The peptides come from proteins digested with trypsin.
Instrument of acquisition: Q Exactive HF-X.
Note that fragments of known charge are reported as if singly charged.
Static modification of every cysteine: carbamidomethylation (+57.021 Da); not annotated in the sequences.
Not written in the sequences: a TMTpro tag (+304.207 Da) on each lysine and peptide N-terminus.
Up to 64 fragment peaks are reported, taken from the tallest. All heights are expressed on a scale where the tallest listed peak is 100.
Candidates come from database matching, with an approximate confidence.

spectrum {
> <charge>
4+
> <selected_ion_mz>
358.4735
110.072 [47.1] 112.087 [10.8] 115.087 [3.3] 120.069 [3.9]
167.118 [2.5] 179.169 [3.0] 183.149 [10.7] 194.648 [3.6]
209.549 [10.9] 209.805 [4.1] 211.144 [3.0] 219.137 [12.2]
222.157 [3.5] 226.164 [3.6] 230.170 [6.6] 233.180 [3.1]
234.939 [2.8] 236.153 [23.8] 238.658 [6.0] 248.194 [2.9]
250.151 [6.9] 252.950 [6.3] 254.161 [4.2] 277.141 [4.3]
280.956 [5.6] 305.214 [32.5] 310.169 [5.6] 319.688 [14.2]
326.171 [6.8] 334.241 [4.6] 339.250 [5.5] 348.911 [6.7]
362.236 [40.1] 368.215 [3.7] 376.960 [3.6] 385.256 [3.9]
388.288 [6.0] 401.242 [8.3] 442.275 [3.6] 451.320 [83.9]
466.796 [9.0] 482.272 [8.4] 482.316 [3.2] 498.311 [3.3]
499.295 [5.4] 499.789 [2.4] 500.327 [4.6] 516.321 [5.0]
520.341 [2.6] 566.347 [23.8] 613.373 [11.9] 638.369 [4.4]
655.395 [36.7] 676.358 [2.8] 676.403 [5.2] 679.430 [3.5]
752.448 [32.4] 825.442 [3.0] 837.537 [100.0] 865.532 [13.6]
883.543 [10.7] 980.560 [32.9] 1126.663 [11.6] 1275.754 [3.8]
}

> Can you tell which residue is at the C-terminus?
Lysine (K)

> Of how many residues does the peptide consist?
The peptide has 7 residues.

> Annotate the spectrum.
[(451.320, "y1 +K"), (226.164, "y1^2+"), (566.347, "y2 +N(deam)"), (679.430, "y3 +L"), (466.796, "y5^2+ +RP"), (362.236, "b1 +G"), (499.295, "b2 +H"), (250.151, "b2^2+"), (655.395, "b3 +R"), (219.137, "b3^3+"), (752.448, "b4 +P"), (865.532, "b5 +L"), (980.560, "b6 +N(deam)"), (638.369, "b3-NH3"), (319.688, "b3-NH3^2+"), (368.215, "b4-NH3^2+"), (482.272, "b6-NH3^2+"), (334.241, "a1"), (837.537, "a5"), (183.149, "int(PL-CO)"), (211.144, "int(PL)"), (254.161, "int(RP)"), (326.171, "int(PLN(deam))"), (110.072, "Imm-H"), (112.087, "Imm-R-NH3"), (305.214, "intact tag")]

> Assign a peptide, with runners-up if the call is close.
GHRPLN(deam)K, probability 0.99

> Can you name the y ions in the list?
y1, y2, y3 and y5.